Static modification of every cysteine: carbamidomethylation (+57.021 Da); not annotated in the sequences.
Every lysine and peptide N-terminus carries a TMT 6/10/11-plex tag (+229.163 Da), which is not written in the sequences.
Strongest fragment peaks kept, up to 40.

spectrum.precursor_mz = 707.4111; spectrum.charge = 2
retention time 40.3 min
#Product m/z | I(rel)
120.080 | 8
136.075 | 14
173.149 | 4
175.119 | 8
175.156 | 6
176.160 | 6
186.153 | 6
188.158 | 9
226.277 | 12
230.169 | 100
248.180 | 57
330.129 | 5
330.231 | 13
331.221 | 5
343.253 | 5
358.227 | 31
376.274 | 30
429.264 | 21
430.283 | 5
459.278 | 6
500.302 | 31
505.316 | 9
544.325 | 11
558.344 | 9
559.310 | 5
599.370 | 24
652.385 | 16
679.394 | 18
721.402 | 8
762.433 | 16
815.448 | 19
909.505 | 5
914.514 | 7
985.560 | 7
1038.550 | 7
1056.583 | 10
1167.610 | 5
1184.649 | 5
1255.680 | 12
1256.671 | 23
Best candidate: QAAVYFEK [near certain, 99%]
Elemental formula: C61[13C]8H106N12[15N]2O17 | Calculated mass: 1412.8069 Da | Precursor error: +0.5 ppm | Matched intensity: 61% | Bonds covered: 7 of 7 | From protein: Stress-induced-phosphoprotein 1 (STIP1, P31948) | Observed mass: 1412.808 Da | Peptide ends: one end was not made by the enzyme | Order not shown by the fragments: none
Peaks accounted for:
y1: 376.274
y2: 505.316
y3: 652.385
y4: 815.448
y5: 914.514
y6: 985.560
y7: 1056.583
b1: 358.227
b2: 429.264
b3: 500.302
b4: 599.370
b5: 762.433
b6: 909.505
b7: 1038.550
a1: 330.231
imm(F): 120.080
imm(Y): 136.075
cleaved tag: 230.169

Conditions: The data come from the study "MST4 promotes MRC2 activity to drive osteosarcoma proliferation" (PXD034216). The sample was prepared from Homo sapiens. The sample was digested using trypsin. Instrument: Orbitrap Fusion (fragmentation by HCD).